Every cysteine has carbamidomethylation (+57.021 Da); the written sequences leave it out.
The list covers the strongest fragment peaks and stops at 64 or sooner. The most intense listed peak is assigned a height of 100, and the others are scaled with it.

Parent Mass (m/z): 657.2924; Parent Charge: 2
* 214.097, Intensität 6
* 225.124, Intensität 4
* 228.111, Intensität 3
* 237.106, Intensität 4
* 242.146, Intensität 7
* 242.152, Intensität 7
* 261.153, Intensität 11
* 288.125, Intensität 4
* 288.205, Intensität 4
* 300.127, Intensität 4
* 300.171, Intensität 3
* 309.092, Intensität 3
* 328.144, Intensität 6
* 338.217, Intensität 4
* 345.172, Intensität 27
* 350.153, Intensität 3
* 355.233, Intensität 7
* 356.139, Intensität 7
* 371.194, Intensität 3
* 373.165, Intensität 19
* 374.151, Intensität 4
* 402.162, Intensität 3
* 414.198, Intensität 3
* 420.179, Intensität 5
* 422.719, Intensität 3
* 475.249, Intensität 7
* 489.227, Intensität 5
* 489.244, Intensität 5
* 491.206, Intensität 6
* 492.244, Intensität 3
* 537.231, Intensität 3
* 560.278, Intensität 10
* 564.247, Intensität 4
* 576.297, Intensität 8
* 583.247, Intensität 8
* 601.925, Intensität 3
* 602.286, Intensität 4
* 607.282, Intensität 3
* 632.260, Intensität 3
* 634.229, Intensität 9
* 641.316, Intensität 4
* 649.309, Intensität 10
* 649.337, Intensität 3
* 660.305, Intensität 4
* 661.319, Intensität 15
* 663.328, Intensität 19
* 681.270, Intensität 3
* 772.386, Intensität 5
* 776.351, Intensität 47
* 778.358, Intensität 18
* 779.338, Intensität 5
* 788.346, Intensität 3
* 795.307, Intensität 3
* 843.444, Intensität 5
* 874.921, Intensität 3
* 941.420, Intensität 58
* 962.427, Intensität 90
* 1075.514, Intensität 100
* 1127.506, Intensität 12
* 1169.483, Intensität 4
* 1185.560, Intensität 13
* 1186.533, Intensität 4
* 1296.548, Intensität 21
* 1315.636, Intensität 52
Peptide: WWYDSTDVNK
ID confidence: very high
PTMs: none | Precursor mass error: -1.7 ppm | Intensity explained: 25% | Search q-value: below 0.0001 | Organism: Saccharomyces cerevisiae | Precursor neutral mass: 1312.570 Da
Peak annotations:
- y8+, 941.420
- a2+, 345.172
- b2+, 373.165
- y6+, 663.328
- y7+, 778.358
- y9+, 1127.506
- y2+, 261.153
- y5+, 576.297
- y4+, 475.249
- y9++, 564.247

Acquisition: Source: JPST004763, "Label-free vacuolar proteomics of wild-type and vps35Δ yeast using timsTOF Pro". Sample source (organism): Saccharomyces cerevisiae. Isolated vacuoles digested with the iST kit; label-free DDA-PASEF on a timsTOF Pro; searched against UniProt yeast with PEAKS Studio X at 1% FDR. Digested with trypsin. For these measurements the instrument was timsTOF Pro.